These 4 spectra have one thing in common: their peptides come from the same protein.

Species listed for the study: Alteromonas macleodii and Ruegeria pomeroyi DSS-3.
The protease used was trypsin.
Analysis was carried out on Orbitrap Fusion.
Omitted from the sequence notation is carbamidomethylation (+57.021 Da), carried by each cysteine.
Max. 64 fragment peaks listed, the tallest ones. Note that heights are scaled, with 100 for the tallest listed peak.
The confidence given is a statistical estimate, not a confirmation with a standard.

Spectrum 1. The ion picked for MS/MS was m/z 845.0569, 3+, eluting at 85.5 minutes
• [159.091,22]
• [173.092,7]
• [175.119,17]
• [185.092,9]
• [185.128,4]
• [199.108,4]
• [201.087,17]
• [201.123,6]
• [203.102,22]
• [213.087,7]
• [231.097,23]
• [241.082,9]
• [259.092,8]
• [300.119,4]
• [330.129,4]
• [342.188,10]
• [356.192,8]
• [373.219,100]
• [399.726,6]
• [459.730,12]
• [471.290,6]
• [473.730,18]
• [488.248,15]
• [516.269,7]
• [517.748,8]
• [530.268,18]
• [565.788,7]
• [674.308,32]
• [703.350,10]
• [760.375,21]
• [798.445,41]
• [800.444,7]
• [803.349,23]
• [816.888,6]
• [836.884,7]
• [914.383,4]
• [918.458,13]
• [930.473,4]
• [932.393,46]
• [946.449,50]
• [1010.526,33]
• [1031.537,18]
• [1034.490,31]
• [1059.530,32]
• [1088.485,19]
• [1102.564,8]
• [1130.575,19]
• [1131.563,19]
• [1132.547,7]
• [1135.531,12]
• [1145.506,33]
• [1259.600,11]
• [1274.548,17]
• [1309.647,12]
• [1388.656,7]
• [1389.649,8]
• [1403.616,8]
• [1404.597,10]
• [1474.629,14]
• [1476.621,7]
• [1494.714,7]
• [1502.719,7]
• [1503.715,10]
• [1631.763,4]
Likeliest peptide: NARPTYGWIAEEGGVEEGEDPTR
How sure: 99%
Could also be: none in contention
Identified fragments:
• [159.091,22] (W immonium)
• [173.092,7] (internal AE-CO)
• [175.119,17] (y1)
• [185.092,9] (internal DP-CO)
• [185.128,4] (internal IA)
• [199.108,4] (internal PT)
• [201.087,17] (internal AE)
• [201.123,6] (none)
• [203.102,22] (none)
• [213.087,7] (internal DP)
• [231.097,23] (internal EE-CO)
• [241.082,9] (internal EE-H2O)
• [259.092,8] (internal EE)
• [300.119,4] (none)
• [330.129,4] (internal AEE)
• [342.188,10] (b3)
• [356.192,8] (y3-NH3)
• [373.219,100] (y3)
• [399.726,6] (none)
• [459.730,12] (none)
• [471.290,6] (none)
• [473.730,18] (b8++)
• [488.248,15] (y4)
• [516.269,7] (none)
• [517.748,8] (none)
• [530.268,18] (b9++)
• [565.788,7] (b10++)
• [674.308,32] (y6)
• [703.350,10] (b6)
• [760.375,21] (b7)
• [798.445,41] (none)
• [800.444,7] (none)
• [803.349,23] (y7)
• [816.888,6] (none)
• [836.884,7] (none)
• [914.383,4] (y8-H2O)
• [918.458,13] (a8)
• [930.473,4] (none)
• [932.393,46] (y8)
• [946.449,50] (b8)
• [1010.526,33] (none)
• [1031.537,18] (a9)
• [1034.490,31] (none)
• [1059.530,32] (b9)
• [1088.485,19] (y10)
• [1102.564,8] (none)
• [1130.575,19] (b10)
• [1131.563,19] (none)
• [1132.547,7] (none)
• [1135.531,12] (none)
• [1145.506,33] (y11)
• [1259.600,11] (b11)
• [1274.548,17] (y12)
• [1309.647,12] (none)
• [1388.656,7] (b12)
• [1389.649,8] (b12 isotope)
• [1403.616,8] (none)
• [1404.597,10] (none)
• [1474.629,14] (y14)
• [1476.621,7] (none)
• [1494.714,7] (none)
• [1502.719,7] (b14)
• [1503.715,10] (b14 isotope)
• [1631.763,4] (none)

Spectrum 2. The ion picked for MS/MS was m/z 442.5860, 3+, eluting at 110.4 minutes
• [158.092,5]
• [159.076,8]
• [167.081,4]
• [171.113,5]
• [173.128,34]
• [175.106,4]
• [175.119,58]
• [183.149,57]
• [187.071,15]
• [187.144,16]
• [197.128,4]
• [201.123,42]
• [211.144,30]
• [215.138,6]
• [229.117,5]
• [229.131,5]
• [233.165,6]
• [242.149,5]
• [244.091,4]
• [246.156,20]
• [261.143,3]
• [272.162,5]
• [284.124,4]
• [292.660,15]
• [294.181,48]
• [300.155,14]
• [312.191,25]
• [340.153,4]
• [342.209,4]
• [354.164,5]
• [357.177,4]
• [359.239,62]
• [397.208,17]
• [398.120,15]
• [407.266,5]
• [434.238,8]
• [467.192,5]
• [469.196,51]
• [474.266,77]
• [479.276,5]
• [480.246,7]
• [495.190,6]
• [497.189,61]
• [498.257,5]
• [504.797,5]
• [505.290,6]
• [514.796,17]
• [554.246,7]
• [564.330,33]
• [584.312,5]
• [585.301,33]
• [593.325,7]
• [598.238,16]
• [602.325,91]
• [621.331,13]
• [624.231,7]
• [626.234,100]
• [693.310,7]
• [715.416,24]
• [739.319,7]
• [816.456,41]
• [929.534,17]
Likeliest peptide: ADLPLTLQDLAR
How sure: 99%
Could also be: none in contention
Identified fragments:
• [158.092,5] (y1-NH3)
• [159.076,8] (a2)
• [167.081,4] (none)
• [171.113,5] (none)
• [173.128,34] (none)
• [175.106,4] (none)
• [175.119,58] (y1)
• [183.149,57] (internal LP-CO)
• [187.071,15] (b2)
• [187.144,16] (internal LT-CO)
• [197.128,4] (internal LT-H2O)
• [201.123,42] (internal DL-CO)
• [211.144,30] (internal LP)
• [215.138,6] (internal LT)
• [229.117,5] (internal DL)
• [229.131,5] (y2-NH3)
• [233.165,6] (none)
• [242.149,5] (internal LQ)
• [244.091,4] (internal QD)
• [246.156,20] (y2)
• [261.143,3] (none)
• [272.162,5] (a3)
• [284.124,4] (none)
• [292.660,15] (y5-H2O++)
• [294.181,48] (internal PLT-H2O)
• [300.155,14] (b3)
• [312.191,25] (internal PLT)
• [340.153,4] (none)
• [342.209,4] (none)
• [354.164,5] (none)
• [357.177,4] (internal LQD)
• [359.239,62] (y3)
• [397.208,17] (b4)
• [398.120,15] (none)
• [407.266,5] (none)
• [434.238,8] (none)
• [467.192,5] (none)
• [469.196,51] (none)
• [474.266,77] (y4)
• [479.276,5] (none)
• [480.246,7] (none)
• [495.190,6] (none)
• [497.189,61] (none)
• [498.257,5] (none)
• [504.797,5] (y9-H2O++)
• [505.290,6] (y9-NH3++)
• [514.796,17] (none)
• [554.246,7] (none)
• [564.330,33] (none)
• [584.312,5] (y5-H2O)
• [585.301,33] (y5-NH3)
• [593.325,7] (b6-H2O)
• [598.238,16] (none)
• [602.325,91] (y5)
• [621.331,13] (none)
• [624.231,7] (none)
• [626.234,100] (none)
• [693.310,7] (none)
• [715.416,24] (none)
• [739.319,7] (none)
• [816.456,41] (y7)
• [929.534,17] (y8)

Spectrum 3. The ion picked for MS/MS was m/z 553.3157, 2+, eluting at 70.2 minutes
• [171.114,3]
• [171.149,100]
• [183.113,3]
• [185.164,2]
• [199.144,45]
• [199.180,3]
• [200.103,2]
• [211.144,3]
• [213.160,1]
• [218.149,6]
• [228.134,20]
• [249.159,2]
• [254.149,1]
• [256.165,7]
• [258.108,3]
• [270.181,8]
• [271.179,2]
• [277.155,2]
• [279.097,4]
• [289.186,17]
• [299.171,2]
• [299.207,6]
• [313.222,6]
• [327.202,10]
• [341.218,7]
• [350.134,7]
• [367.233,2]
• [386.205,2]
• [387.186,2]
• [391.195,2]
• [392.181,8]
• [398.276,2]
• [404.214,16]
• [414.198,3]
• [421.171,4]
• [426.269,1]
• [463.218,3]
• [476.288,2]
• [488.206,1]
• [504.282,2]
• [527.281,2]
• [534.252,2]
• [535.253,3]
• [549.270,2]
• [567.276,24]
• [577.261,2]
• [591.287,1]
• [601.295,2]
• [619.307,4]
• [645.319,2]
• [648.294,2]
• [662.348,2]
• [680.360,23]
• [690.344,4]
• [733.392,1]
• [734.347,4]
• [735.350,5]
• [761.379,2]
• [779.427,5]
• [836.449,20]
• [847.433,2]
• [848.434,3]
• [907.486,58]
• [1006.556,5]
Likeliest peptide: VVAGVIYDAAK
How sure: 99%
Could also be: none in contention
Identified fragments:
• [171.114,3] (internal VA)
• [171.149,100] (a2)
• [183.113,3] (none)
• [185.164,2] (internal VI-CO)
• [199.144,45] (b2)
• [199.180,3] (none)
• [200.103,2] (none)
• [211.144,3] (none)
• [213.160,1] (internal VI)
• [218.149,6] (y2)
• [228.134,20] (internal VAG)
• [249.159,2] (internal IY-CO)
• [254.149,1] (none)
• [256.165,7] (none)
• [258.108,3] (internal DAA)
• [270.181,8] (b3)
• [271.179,2] (none)
• [277.155,2] (internal IY)
• [279.097,4] (internal YD)
• [289.186,17] (y3)
• [299.171,2] (none)
• [299.207,6] (a4)
• [313.222,6] (none)
• [327.202,10] (b4)
• [341.218,7] (internal AGVI)
• [350.134,7] (internal YDA)
• [367.233,2] (none)
• [386.205,2] (y4-H2O)
• [387.186,2] (y4-NH3)
• [391.195,2] (none)
• [392.181,8] (internal IYD)
• [398.276,2] (a5)
• [404.214,16] (y4)
• [414.198,3] (none)
• [421.171,4] (internal YDAA)
• [426.269,1] (b5)
• [463.218,3] (internal IYDA)
• [476.288,2] (none)
• [488.206,1] (none)
• [504.282,2] (none)
• [527.281,2] (none)
• [534.252,2] (none)
• [535.253,3] (none)
• [549.270,2] (y5-H2O)
• [567.276,24] (y5)
• [577.261,2] (none)
• [591.287,1] (none)
• [601.295,2] (none)
• [619.307,4] (none)
• [645.319,2] (none)
• [648.294,2] (none)
• [662.348,2] (y6-H2O)
• [680.360,23] (y6)
• [690.344,4] (none)
• [733.392,1] (none)
• [734.347,4] (none)
• [735.350,5] (none)
• [761.379,2] (none)
• [779.427,5] (y7)
• [836.449,20] (y8)
• [847.433,2] (none)
• [848.434,3] (none)
• [907.486,58] (y9)
• [1006.556,5] (y10)
Apparently also in the isolation window: AALLAQMQEK, charge 2, m/z 551.80; its peaks: 256.165: b3, 535.253: y4, 734.347: y6, 847.433: y7

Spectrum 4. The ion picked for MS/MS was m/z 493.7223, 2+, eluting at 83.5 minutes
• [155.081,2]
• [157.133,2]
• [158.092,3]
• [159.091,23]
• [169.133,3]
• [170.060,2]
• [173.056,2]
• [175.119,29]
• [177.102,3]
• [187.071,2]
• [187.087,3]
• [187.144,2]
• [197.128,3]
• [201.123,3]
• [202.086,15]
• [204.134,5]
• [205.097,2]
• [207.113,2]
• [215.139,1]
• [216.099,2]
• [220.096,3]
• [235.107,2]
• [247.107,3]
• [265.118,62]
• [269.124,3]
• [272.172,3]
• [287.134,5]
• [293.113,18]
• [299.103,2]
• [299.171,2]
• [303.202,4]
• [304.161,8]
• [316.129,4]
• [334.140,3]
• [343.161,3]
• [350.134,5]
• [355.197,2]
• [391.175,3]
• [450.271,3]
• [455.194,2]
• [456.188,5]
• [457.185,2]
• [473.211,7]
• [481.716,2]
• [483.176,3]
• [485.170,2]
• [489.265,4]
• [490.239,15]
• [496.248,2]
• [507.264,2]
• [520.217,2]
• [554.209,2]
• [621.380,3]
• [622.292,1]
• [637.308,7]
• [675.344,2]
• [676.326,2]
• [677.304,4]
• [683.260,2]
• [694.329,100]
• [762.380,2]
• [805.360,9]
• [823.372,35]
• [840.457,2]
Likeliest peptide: YEGFWER
How sure: 99%
Could also be: none in contention
Identified fragments:
• [155.081,2] (none)
• [157.133,2] (none)
• [158.092,3] (y1-NH3)
• [159.091,23] (W immonium)
• [169.133,3] (none)
• [170.060,2] (none)
• [173.056,2] (none)
• [175.119,29] (y1)
• [177.102,3] (internal GF-CO)
• [187.071,2] (internal EG)
• [187.087,3] (none)
• [187.144,2] (none)
• [197.128,3] (none)
• [201.123,3] (none)
• [202.086,15] (none)
• [204.134,5] (none)
• [205.097,2] (internal GF)
• [207.113,2] (none)
• [215.139,1] (none)
• [216.099,2] (none)
• [220.096,3] (none)
• [235.107,2] (none)
• [247.107,3] (none)
• [265.118,62] (a2)
• [269.124,3] (none)
• [272.172,3] (none)
• [287.134,5] (y2-NH3)
• [293.113,18] (b2)
• [299.103,2] (none)
• [299.171,2] (none)
• [303.202,4] (none)
• [304.161,8] (y2)
• [316.129,4] (internal WE)
• [334.140,3] (internal EGF)
• [343.161,3] (none)
• [350.134,5] (b3)
• [355.197,2] (none)
• [391.175,3] (internal GFW)
• [450.271,3] (none)
• [455.194,2] (none)
• [456.188,5] (none)
• [457.185,2] (none)
• [473.211,7] (y3-NH3)
• [481.716,2] (none)
• [483.176,3] (none)
• [485.170,2] (none)
• [489.265,4] (none)
• [490.239,15] (y3)
• [496.248,2] (none)
• [507.264,2] (none)
• [520.217,2] (internal EGFW)
• [554.209,2] (none)
• [621.380,3] (none)
• [622.292,1] (none)
• [637.308,7] (y4)
• [675.344,2] (none)
• [676.326,2] (none)
• [677.304,4] (y5-NH3)
• [683.260,2] (none)
• [694.329,100] (y5)
• [762.380,2] (none)
• [805.360,9] (y6-H2O)
• [823.372,35] (y6)
• [840.457,2] (none)

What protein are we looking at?
Inositol-1-monophosphatase (SPO3012, Q5LP40, Ruegeria pomeroyi).

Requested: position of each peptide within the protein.
NARPTYGWIAEEGGVEEGEDPTR (59-81), VVAGVIYDAAK (113-123), ADLPLTLQDLAR (165-176), YEGFWER (202-208).

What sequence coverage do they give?
They cover 53 of 261 residues (20%).